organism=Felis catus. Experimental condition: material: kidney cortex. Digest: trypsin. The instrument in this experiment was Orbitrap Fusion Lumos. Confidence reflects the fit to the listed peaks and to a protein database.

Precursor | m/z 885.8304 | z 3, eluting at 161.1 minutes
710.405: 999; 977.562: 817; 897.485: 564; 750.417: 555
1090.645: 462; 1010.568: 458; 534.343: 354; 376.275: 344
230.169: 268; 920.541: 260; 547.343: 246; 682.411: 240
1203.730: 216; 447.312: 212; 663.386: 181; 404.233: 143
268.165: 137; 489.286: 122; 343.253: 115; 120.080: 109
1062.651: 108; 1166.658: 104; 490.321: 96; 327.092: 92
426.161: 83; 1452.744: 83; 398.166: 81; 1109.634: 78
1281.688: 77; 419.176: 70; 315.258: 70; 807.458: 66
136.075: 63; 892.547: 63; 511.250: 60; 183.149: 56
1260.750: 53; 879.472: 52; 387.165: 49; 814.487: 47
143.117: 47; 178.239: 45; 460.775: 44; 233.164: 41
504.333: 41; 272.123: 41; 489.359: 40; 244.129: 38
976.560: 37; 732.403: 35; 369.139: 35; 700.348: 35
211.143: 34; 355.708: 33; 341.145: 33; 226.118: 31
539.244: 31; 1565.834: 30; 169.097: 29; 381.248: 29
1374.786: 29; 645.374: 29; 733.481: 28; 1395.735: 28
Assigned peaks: 376.275 is y1 +K[TMT6plex], 447.312 is y2 +A, 534.343 is y3 +S, 663.386 is y4 +E, 750.417 is y5 +S, 897.485 is y6 +F, 1010.568 is y7 +L, 1109.634 is y8 +V, 1166.658 is y9 +G, 1281.688 is y10 +N[Deamidated], 1395.735 is y11 +N, 1452.744 is y12 +G, 1565.834 is y13 +I, 343.253 is b1 +[TMT6plex]-I, 490.321 is b2 +F, 547.343 is b3 +G, 710.405 is b4 +Y, 807.458 is b5 +P, 920.541 is b6 +I, 977.562 is b7 +G, 1090.645 is b8 +I, 1203.730 is b9 +I, 1260.750 is b10 +G, 1374.786 is b11 +N, 645.374 is y4-H2O, 732.403 is y5-H2O, 879.472 is y6-H2O, 315.258 is a1, 682.411 is a4, 892.547 is a6, 1062.651 is a8, 183.149 is int PI-CO, 211.143 is int PI, 268.165 is int PIG, 272.123 is int N[Deamidated]GV, 381.248 is int PIGI, 120.080 is imm(F), 136.075 is imm(Y), 230.169 is tag ion
Leading candidate: [TMT6plex]-IFGYPIGIIGNN[Deamidated]GVLFSESAK[TMT6plex] (prob. 0.98)
Modified residues: a TMT 6/10/11-plex tag on the N-terminus, deamidation on N12 and a TMT 6/10/11-plex tag on K21
Calculated monoisotopic mass: 2654.4725 Da
Intensity explained: 85%
Protein: methylcrotonoyl-CoA carboxylase (MCCC2, A0ABI8ABF5)
Protein positions: 404-424
Residues whose order the peaks leave open: none